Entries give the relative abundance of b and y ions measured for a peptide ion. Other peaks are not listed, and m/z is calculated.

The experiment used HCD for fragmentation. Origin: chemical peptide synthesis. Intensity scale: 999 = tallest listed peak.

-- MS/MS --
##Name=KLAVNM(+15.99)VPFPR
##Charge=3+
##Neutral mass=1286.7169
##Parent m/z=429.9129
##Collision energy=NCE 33
| M/Z | int | assignment |
| ----- | ----- | ----- |
| 175.1190 | 135 | y1 |
| 242.1863 | 10 | b2 |
| 258.6501 | 49 | y4^2 |
| 263.6710 | 25 | b5^2 |
| 272.1717 | 142 | y2 |
| 313.2234 | 31 | b3 |
| 337.1887 | 79 | b6^2 |
| 412.2918 | 72 | b4 |
| 419.2401 | 72 | y3 |
| 488.2577 | 6 | y8^2 |
| 516.2929 | 999 | y4 |
| 526.3348 | 206 | b5 |
| 615.3613 | 36 | y5 |
| 673.3702 | 77 | b6 |
| 772.4386 | 5 | b7 |

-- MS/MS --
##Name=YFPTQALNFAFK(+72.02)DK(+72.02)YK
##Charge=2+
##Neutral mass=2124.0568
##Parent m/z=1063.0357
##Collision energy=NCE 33
| M/Z | int | assignment |
| ----- | ----- | ----- |
| 147.1128 | 151 | y1 |
| 310.1761 | 312 | y2 |
| 311.1390 | 310 | b2 |
| 510.2922 | 541 | y3 |
| 625.3192 | 713 | y4 |
| 637.2980 | 48 | b5 |
| 708.3351 | 76 | b6 |
| 821.4192 | 27 | b7 |
| 825.4352 | 626 | y5 |
| 907.9698 | 115 | y14^2 |
| 908.4512 | 143 | b14^2 |
| 972.5037 | 826 | y6 |
| 1043.5408 | 863 | y7 |
| 1190.6093 | 678 | y8 |
| 1304.6521 | 999 | y9 |
| 1417.7362 | 495 | y10 |
| 1488.7733 | 430 | y11 |
| 1616.8319 | 90 | y12 |
| 1717.8795 | 99 | y13 |
| 1814.9324 | 94 | y14 |
| 1815.8953 | 142 | b14 |

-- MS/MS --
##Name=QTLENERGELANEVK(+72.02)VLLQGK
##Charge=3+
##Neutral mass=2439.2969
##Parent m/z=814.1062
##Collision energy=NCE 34
| M/Z | int | assignment |
| ----- | ----- | ----- |
| 147.1128 | 444 | y1 |
| 204.1343 | 711 | y2 |
| 230.1135 | 326 | b2 |
| 332.1928 | 691 | y3 |
| 445.2769 | 743 | y4 |
| 558.3610 | 896 | y5 |
| 657.4294 | 765 | y6 |
| 792.3867 | 104 | b14^2 |
| 857.5455 | 999 | y7 |
| 956.6139 | 331 | y8 |
| 985.0393 | 126 | y17^2 |
| 1049.5605 | 96 | y18^2 |
| 1057.4908 | 221 | b9 |
| 1085.6565 | 133 | y9 |
| 1106.1027 | 219 | y19^2 |
| 1170.5750 | 111 | b10 |
| 1199.6995 | 139 | y10 |
| 1241.6121 | 207 | b11 |
| 1355.6550 | 106 | b12 |
| 1484.6976 | 97 | b13 |
| 1583.7660 | 270 | b14 |

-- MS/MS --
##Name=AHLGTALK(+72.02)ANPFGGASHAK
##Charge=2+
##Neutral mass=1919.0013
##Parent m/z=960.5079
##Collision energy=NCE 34
| M/Z | int | assignment |
| ----- | ----- | ----- |
| 147.1128 | 186 | y1 |
| 209.1033 | 999 | b2 |
| 218.1499 | 72 | y2 |
| 322.1874 | 376 | b3 |
| 355.2088 | 92 | y3 |
| 379.2088 | 97 | b4 |
| 442.2408 | 93 | y4 |
| 480.2565 | 86 | b5 |
| 551.2936 | 149 | b6 |
| 570.2994 | 51 | y6 |
| 627.3209 | 121 | y7 |
| 664.3777 | 124 | b7 |
| 864.4938 | 64 | b8 |
| 871.4421 | 279 | y9 |
| 985.4850 | 141 | y10 |
| 1049.5739 | 76 | b10 |
| 1056.5221 | 161 | y11 |
| 1256.6382 | 97 | y12 |

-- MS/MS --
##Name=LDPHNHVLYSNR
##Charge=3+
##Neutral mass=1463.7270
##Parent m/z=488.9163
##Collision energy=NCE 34
| M/Z | int | assignment |
| ----- | ----- | ----- |
| 175.1190 | 253 | y1 |
| 229.1183 | 168 | b2 |
| 270.1323 | 12 | y4^2 |
| 289.1619 | 74 | y2 |
| 326.6743 | 18 | y5^2 |
| 376.1939 | 296 | y3 |
| 407.2037 | 20 | b7^2 |
| 444.7379 | 117 | y7^2 |
| 539.2573 | 999 | y4 |
| 652.3413 | 919 | y5 |
| 751.4097 | 366 | y6 |
| 888.4686 | 350 | y7 |

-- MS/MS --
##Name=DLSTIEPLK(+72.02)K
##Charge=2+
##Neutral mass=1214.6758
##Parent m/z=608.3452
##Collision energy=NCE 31
| M/Z | int | assignment |
| ----- | ----- | ----- |
| 147.1128 | 316 | y1 |
| 229.1183 | 580 | b2 |
| 316.1503 | 100 | b3 |
| 347.2289 | 140 | y2 |
| 417.1980 | 70 | b4 |
| 450.7737 | 64 | y7^2 |
| 460.3130 | 40 | y3 |
| 530.2820 | 36 | b5 |
| 557.3657 | 999 | y4 |
| 659.3246 | 9 | b6 |
| 686.4083 | 270 | y5 |
| 799.4924 | 352 | y6 |
| 900.5400 | 259 | y7 |
| 987.5721 | 566 | y8 |
| 1069.5775 | 5 | b9 |
| 1100.6561 | 2 | y9 |

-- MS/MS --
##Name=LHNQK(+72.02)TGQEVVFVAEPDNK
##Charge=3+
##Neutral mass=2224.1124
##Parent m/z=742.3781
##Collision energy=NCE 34
| M/Z | int | assignment |
| ----- | ----- | ----- |
| 147.1128 | 135 | y1 |
| 251.1503 | 123 | b2 |
| 261.1557 | 293 | y2 |
| 347.1876 | 35 | b5^2 |
| 365.1932 | 39 | b3 |
| 376.1827 | 52 | y3 |
| 473.2354 | 999 | y4 |
| 490.2514 | 82 | b8^2 |
| 493.2518 | 53 | b4 |
| 554.7727 | 356 | b9^2 |
| 602.2780 | 131 | y5 |
| 604.3069 | 103 | b10^2 |
| 673.3151 | 402 | y6 |
| 693.3679 | 208 | b5 |
| 772.3835 | 290 | y7 |
| 794.4155 | 218 | b6 |
| 851.4370 | 95 | b7 |
| 919.4520 | 415 | y8 |
| 979.4955 | 185 | b8 |
| 1018.5204 | 213 | y9 |
| 1108.5382 | 435 | b9 |
| 1117.5887 | 56 | y10 |
| 1207.6066 | 215 | b10 |
| 1246.6313 | 32 | y11 |
| 1306.6750 | 119 | b11 |

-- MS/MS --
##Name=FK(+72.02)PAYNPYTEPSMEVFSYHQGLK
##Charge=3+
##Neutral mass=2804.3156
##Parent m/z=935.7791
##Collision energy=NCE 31
| M/Z | int | assignment |
| ----- | ----- | ----- |
| 147.1128 | 307 | y1 |
| 260.1969 | 28 | y2 |
| 317.2183 | 38 | y3 |
| 348.1918 | 999 | b2 |
| 373.2032 | 210 | y6^2 |
| 397.1976 | 266 | b6^2 |
| 416.7192 | 24 | y7^2 |
| 445.2769 | 211 | y4 |
| 490.2534 | 88 | y8^2 |
| 539.7877 | 43 | y9^2 |
| 582.3358 | 191 | y5 |
| 604.3090 | 146 | y10^2 |
| 679.3450 | 182 | b5 |
| 734.3432 | 34 | b12^2 |
| 745.3992 | 915 | y6 |
| 761.8716 | 278 | y13^2 |
| 793.3879 | 309 | b6 |
| 826.3929 | 6 | y14^2 |
| 832.4312 | 368 | y7 |
| 876.9167 | 46 | y15^2 |
| 890.4407 | 146 | b7 |
| 913.9189 | 112 | b15^2 |
| 979.4996 | 299 | y8 |
| 1006.9747 | 175 | y17^2 |
| 1063.9962 | 94 | y18^2 |
| 1078.5680 | 129 | y9 |
| 1181.0303 | 28 | b19^2 |
| 1181.0464 | 28 | y20^2 |
| 1207.6106 | 49 | y10 |
| 1229.5729 | 223 | y21^2 |
| 1283.5942 | 7 | b10 |
| 1338.6511 | 33 | y11 |
| 1380.6471 | 18 | b11 |
| 1425.6831 | 106 | y12 |
| 1522.7358 | 584 | y13 |
| 1651.7784 | 103 | y14 |
| 1752.8262 | 34 | y15 |

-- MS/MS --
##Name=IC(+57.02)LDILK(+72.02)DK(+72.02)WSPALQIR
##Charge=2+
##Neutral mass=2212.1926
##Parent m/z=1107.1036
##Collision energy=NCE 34
| M/Z | int | assignment |
| ----- | ----- | ----- |
| 175.1190 | 919 | y1 |
| 288.2030 | 406 | y2 |
| 416.2616 | 447 | y3 |
| 529.3456 | 183 | y4 |
| 600.3828 | 102 | y5 |
| 697.4355 | 999 | y6 |
| 784.4676 | 907 | y7 |
| 970.5462 | 536 | y15^2 |
| 970.5469 | 536 | y8 |
| 1170.6630 | 529 | y9 |
| 1285.6899 | 542 | y10 |
| 1485.8060 | 307 | y11 |
| 1598.8900 | 200 | y12 |